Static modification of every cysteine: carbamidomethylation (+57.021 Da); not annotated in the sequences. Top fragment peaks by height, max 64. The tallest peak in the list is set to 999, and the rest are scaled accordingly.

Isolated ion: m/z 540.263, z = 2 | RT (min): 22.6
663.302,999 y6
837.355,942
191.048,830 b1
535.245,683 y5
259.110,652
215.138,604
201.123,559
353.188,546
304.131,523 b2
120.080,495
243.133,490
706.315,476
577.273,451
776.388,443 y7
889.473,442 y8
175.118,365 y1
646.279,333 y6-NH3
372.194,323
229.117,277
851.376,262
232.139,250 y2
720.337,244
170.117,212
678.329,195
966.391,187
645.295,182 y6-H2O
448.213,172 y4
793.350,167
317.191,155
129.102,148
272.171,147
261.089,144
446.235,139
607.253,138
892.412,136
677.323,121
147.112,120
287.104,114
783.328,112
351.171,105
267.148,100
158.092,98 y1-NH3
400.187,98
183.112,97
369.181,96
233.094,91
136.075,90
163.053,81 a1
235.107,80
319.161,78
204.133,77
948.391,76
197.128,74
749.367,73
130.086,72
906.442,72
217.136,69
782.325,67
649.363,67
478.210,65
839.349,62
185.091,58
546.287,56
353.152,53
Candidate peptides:
* (+43.01)-M(+15.99)LLQSSEGR (0.90)
Calculated monoisotopic mass: 1078.5077 Da
Bond coverage: 7 of 8
Organism: Homo sapiens

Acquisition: In terms of species, the sample is from Homo sapiens. Peptides were generated by digestion with trypsin. Precursors were fragmented using HCD.